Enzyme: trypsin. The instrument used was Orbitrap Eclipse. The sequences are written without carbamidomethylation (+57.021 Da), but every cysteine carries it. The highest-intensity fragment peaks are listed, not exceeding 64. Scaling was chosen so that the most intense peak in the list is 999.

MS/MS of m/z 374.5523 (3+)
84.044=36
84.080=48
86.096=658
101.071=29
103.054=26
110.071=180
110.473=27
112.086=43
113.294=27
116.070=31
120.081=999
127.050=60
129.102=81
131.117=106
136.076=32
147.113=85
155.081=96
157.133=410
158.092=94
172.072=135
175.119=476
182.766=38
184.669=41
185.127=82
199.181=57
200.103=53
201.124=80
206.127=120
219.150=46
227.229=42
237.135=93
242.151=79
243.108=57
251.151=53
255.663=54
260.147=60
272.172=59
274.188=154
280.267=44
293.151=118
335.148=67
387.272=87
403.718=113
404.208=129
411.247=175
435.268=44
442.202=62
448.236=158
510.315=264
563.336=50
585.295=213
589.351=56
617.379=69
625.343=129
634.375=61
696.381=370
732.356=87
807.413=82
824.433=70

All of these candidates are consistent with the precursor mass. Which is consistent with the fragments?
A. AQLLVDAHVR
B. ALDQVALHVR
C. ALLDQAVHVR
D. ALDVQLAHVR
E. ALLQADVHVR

E, which is ALLQADVHVR. b and y ions matched to peaks: 6 for A, 5 for B, 8 for C, 5 for D and 10 for E.

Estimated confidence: confident
Fragment ions:
84.044  imm. Q-NH3
86.096  imm. L/I
101.071  imm. Q
110.071  imm. H
112.086  imm. R-NH3
157.133  a2
158.092  y1-NH3
175.119  y1
185.127  b2
200.103  QA internal
206.127  y3²⁺
237.135  VH internal
242.151  LQ internal
255.663  y4²⁺
274.188  y2
403.718  y7-H2O²⁺
404.208  y7-NH3²⁺
411.247  y3
510.315  y4
625.343  y5
696.381  y6
807.413  y7-NH3
824.433  y7